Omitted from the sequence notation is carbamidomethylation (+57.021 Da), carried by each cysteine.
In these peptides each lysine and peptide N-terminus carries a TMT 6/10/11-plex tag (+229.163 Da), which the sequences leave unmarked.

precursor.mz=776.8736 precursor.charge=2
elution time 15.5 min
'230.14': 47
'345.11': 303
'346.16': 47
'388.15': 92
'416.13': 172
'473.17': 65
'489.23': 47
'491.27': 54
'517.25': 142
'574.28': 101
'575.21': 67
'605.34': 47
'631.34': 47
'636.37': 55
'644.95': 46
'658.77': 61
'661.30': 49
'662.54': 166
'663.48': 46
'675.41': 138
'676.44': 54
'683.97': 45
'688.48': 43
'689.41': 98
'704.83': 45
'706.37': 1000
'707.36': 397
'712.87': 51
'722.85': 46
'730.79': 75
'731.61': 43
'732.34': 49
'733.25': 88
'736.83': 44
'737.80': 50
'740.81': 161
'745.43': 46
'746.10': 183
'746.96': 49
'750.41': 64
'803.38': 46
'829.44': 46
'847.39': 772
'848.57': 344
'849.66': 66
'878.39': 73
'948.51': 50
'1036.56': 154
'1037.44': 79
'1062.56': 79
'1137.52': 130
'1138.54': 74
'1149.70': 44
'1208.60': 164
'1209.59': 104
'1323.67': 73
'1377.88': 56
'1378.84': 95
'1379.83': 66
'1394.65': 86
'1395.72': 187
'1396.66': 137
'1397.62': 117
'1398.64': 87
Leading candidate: DATGTGDTNSGTAR
Estimated confidence: secure
PTMs: only the fixed ones
Molecular formula: C57[13C]4H102N19[15N]O27
Theoretical neutral mass: 1551.7328 Da
Precursor mass error: -0.1 ppm
Intensity explained: 65%
Cleavages seen: 9 of 13
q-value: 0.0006
Organism: Pelagomonas calceolata
Precursor neutral mass: 1551.733 Da
Residues the ladder does not order: S10-R14
Interpreted peaks:
b1: 345.11
a2: 388.15
b2: 416.13
y5-18: 473.17
a3: 489.23
y5: 491.27
b3: 517.25
b4: 574.28
y6: 605.34
b5: 675.41
b5 iso1: 676.44
y7-18: 688.48
y7-17: 689.41
y7: 706.37
y7 iso1: 707.36
b6: 732.34
y8-18: 803.38
b7-18: 829.44
b7: 847.39
b7 iso1: 848.57
y9: 878.39
b8: 948.51
y11: 1036.56
y11 iso1: 1037.44
b9: 1062.56
y12: 1137.52
y12 iso1: 1138.54
y13: 1208.60
y13 iso1: 1209.59

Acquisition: The sample material stems from Pelagomonas calceolata. Recorded for this sample: strain: CCMP1756; material: cells; medium: Aquil synthetic seawater; mixed conditions: iron replete, deplete and resupply at high and low light, day and night, plus pooled reference; fraction: 4. Digestion of the proteins employed trypsin. The instrument was LTQ Orbitrap Velos, and the fragmentation method was CID. Expect fragment mass errors of up to 0.5 m/z.